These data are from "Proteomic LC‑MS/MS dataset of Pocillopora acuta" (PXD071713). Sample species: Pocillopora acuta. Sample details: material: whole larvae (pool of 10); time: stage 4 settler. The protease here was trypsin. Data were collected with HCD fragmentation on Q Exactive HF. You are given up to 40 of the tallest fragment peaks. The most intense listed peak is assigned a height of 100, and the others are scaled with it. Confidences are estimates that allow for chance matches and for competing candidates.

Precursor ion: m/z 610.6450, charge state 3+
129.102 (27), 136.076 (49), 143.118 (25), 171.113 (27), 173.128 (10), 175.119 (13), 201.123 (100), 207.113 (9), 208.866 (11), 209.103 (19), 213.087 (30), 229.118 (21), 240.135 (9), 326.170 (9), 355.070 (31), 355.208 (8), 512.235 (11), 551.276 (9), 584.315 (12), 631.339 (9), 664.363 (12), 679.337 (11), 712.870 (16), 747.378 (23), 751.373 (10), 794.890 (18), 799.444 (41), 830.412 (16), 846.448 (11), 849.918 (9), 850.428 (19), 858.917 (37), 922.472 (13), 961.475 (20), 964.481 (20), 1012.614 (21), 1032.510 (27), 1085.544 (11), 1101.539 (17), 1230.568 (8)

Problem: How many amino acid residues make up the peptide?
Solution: The peptide is 17 residues long.

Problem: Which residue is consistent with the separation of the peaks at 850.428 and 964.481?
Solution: The difference is 114.053, which corresponds to asparagine (N), residue mass 114.043.

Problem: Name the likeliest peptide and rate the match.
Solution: IGASGTLEHNWSLSTTR
Est. probability: 99%

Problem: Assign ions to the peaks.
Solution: {"a2": 143.118, "b2": 171.113, "y1": 175.119, "y9^2": 551.276, "y6": 664.363, "y13^2": 751.373, "y14^2": 794.890, "y15^2": 830.412, "y16-H2O^2": 849.918, "y7": 850.428, "y16^2": 858.917, "y8": 964.481, "y9": 1101.539, "y10": 1230.568}

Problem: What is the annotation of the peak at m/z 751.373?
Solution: The signal at m/z 751.373 corresponds to y13^2, namely the last 13 residues (GTLEHNWSLSTTR), charge 2+.

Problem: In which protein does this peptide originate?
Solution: Uncharacterized protein (pdam_00013932, A0A3M6U8G8, Pocillopora damicornis), residues 225 to 241; number of other genes with the same peptide: 3.

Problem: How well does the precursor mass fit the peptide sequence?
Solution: Error +3.5 ppm vs. calculated m/z 610.6429.